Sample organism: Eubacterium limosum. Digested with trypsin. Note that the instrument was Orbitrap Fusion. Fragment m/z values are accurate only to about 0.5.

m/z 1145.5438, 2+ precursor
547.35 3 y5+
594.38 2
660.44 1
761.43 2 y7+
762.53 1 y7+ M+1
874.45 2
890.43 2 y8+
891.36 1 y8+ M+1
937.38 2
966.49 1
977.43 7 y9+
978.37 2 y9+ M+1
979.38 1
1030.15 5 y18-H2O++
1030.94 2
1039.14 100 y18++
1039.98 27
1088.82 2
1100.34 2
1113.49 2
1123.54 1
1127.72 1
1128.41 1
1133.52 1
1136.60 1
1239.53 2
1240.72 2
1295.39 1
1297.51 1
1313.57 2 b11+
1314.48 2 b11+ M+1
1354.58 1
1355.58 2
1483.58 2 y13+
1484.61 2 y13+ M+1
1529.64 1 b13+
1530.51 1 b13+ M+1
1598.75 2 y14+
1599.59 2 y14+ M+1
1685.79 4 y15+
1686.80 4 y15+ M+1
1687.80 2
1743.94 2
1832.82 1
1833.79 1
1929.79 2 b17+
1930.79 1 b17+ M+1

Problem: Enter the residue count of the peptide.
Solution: Its length is 20 residues.

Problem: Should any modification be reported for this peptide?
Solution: No modifications to list.

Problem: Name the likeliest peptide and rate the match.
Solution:
1. NVPFFSDEDVYSETLGETIK (99%)

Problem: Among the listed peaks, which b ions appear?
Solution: b11, b13 and b17.